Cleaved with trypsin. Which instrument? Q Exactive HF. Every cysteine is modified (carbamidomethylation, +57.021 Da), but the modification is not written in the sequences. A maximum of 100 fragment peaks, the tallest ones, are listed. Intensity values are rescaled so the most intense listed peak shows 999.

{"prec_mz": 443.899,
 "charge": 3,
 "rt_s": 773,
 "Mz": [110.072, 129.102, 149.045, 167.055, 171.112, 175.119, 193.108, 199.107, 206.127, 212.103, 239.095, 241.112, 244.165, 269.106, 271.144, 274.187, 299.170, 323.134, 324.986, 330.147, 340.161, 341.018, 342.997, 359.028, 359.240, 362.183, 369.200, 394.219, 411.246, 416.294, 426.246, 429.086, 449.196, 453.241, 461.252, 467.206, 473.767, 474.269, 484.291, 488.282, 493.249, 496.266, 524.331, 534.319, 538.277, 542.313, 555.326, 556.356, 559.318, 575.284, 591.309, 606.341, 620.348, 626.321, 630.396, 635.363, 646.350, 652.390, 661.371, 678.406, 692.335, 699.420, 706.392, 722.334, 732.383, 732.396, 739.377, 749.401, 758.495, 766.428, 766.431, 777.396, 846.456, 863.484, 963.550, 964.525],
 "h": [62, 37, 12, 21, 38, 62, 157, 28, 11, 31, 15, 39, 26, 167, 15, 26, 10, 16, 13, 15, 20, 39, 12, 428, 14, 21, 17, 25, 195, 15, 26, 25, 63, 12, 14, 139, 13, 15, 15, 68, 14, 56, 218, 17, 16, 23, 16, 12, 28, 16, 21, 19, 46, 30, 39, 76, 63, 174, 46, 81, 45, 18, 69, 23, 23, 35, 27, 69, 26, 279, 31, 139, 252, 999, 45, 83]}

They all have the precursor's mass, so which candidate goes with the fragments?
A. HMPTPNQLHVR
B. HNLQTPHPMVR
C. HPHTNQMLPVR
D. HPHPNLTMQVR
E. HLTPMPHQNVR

Option: A; peptide: HMPTPNQLHVR.

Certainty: very strong
Ion assignments: 110.072 Imm-H, 171.112 internal-PT-28, 175.119 y(1), 199.107 internal-PT, 206.127 y(3)^2, 212.103 internal-PN, 241.112 a(2), 269.106 b(2), 274.187 y(2), 330.147 internal-MPT, 340.161 internal-PNQ, 394.219 y(3)-17, 411.246 y(3), 449.196 b(4)-18, 467.206 b(4), 473.767 y(8)-18^2, 493.249 internal-NQLH, 524.331 y(4), 635.363 y(5)-17, 652.390 y(5), 749.401 y(6)-17, 766.431 y(6), 846.456 y(7)-17, 863.484 y(7), 964.525 y(8)
Probable co-eluting peptide: GKLNAAESAELAR (3+, m/z 443.91): 359.240 y(3), 484.291 b(5), 488.282 y(4), 555.326 b(6), 559.318 y(5), 646.350 y(6)